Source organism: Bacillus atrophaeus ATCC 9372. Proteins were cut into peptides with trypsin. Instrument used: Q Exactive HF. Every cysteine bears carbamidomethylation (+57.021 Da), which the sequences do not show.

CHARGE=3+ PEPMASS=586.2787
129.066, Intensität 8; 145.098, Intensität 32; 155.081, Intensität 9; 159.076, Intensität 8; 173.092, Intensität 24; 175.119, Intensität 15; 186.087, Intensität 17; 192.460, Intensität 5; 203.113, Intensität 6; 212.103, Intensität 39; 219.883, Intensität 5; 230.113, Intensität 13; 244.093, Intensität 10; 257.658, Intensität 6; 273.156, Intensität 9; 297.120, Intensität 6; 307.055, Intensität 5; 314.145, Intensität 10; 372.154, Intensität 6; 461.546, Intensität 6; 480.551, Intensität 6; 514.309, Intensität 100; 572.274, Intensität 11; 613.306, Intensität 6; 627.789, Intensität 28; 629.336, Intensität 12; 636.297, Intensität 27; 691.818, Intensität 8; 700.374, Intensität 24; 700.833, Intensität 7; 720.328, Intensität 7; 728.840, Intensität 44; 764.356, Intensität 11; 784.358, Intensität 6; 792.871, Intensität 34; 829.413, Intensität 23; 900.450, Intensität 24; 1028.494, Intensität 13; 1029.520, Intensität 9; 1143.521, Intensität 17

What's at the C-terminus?
Arginine, R.

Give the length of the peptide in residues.
A total of 17 residues.

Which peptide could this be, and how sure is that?
ATGAGQQDQAEADPNKR
Confidence in the match: 0.99
Could also be: none found

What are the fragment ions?
y1 at 175.119 | y4 at 514.309 | y4^2+ at 257.658 | y5 at 629.336 | y6 at 700.374 | y7 at 829.413 | y8 at 900.450 | y10^2+ at 572.274 | y11^2+ at 636.297 | y13^2+ at 728.840 | y14^2+ at 764.356 | y15^2+ at 792.871 | b2 at 173.092 | b3 at 230.113 | y11-NH3^2+ at 627.789 | y12-NH3^2+ at 691.818 | y13-NH3^2+ at 720.328 | y15-NH3^2+ at 784.358 | b2-H2O at 155.081 | b3-H2O at 212.103 | a2 at 145.098 | internal GA at 129.066 | internal TG at 159.076 | internal GQ at 186.087 | internal QD at 244.093 | internal GQQ at 314.145